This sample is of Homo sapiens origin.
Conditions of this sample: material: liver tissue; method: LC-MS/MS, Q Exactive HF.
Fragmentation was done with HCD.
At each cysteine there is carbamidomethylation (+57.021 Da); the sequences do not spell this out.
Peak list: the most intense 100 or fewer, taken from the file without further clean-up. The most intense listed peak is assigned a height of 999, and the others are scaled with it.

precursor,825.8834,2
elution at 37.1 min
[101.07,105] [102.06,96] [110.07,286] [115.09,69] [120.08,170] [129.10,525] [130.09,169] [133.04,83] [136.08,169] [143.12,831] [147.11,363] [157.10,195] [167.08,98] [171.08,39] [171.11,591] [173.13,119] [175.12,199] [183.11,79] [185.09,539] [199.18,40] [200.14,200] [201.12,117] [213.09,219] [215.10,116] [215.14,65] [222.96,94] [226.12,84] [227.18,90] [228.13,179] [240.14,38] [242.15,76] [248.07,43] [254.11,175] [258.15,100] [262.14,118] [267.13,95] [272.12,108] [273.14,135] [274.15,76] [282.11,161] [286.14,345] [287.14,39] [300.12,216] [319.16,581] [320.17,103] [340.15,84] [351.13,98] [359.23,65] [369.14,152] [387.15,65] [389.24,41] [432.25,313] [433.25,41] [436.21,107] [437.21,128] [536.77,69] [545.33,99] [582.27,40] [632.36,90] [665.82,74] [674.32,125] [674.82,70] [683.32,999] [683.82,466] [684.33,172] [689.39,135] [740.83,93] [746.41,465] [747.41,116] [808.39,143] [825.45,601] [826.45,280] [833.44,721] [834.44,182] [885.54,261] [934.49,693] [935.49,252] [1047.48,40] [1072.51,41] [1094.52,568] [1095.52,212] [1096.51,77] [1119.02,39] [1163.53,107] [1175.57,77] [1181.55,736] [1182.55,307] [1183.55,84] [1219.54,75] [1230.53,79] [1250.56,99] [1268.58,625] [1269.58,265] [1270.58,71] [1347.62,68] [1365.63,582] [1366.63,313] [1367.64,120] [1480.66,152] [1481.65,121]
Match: AVDPSSCTSGGSLLGDK
Reliability: 0.99
Modified residues: only the fixed ones
Chemical formula: C66H111N19O28S
Theoretical neutral mass: 1649.7567 Da
Precursor error: -2.7 ppm
Explained intensity: 76%
Cleavages seen: 15 of 16
Protein: Methylmalonic aciduria type A protein, mitochondrial (MMAA, Q8IVH4)
Position in protein: 178-194
Organism: Homo sapiens
Measured neutral mass: 1649.752 Da
Order not shown by the fragments: A1-V2
Matched peaks: 129.10 [y1-H2O+]; 130.09 [y1-NH3+]; 133.04 [C(cam) immonium]; 143.12 [a2+]; 147.11 [y1+]; 157.10 [PS-CO internal]; 167.08 [PS-H2O internal]; 171.11 [b2+]; 173.13 [SL-CO internal]; 183.11 [SL-H2O internal]; 185.09 [PS internal]; 199.18 [LL-CO internal]; 201.12 [SL internal]; 213.09 [DP internal]; 215.10 [VD internal]; 227.18 [LL internal]; 248.07 [SC internal]; 254.11 [PSS-H2O internal]; 258.15 [a3+]; 262.14 [y2+]; 272.12 [PSS internal]; 282.11 [DPS-H2O internal]; 286.14 [b3+]; 287.14 [b3+ 13C]; 300.12 [DPS internal]; 319.16 [y3+]; 320.17 [y3+ 13C]; 387.15 [DPSS internal]; 432.25 [y4+]; 433.25 [y4+ 13C]; 545.33 [y5+]; 582.27 [y12-H2O++]; 632.36 [y6+]; 674.32 [y14-H2O++]; 674.82 [y14-H2O++ 13C]; 683.32 [y14++]; 683.82 [y14++ 13C]; 684.33 [y14++ 13C2]; 689.39 [y7+]; 740.83 [y15++]; 746.41 [y8+]; 747.41 [y8+ 13C]; 833.44 [y9+]; 834.44 [y9+ 13C]; 934.49 [y10+]; 935.49 [y10+ 13C]; 1094.52 [y11+]; 1095.52 [y11+ 13C]; 1163.53 [y12-H2O+]; 1181.55 [y12+]; 1182.55 [y12+ 13C]; 1183.55 [y12+ 13C2]; 1250.56 [y13-H2O+]; 1268.58 [y13+]; 1269.58 [y13+ 13C]; 1270.58 [y13+ 13C2]; 1347.62 [y14-H2O+]; 1365.63 [y14+]; 1366.63 [y14+ 13C]; 1367.64 [y14+ 13C2]; 1480.66 [y15+]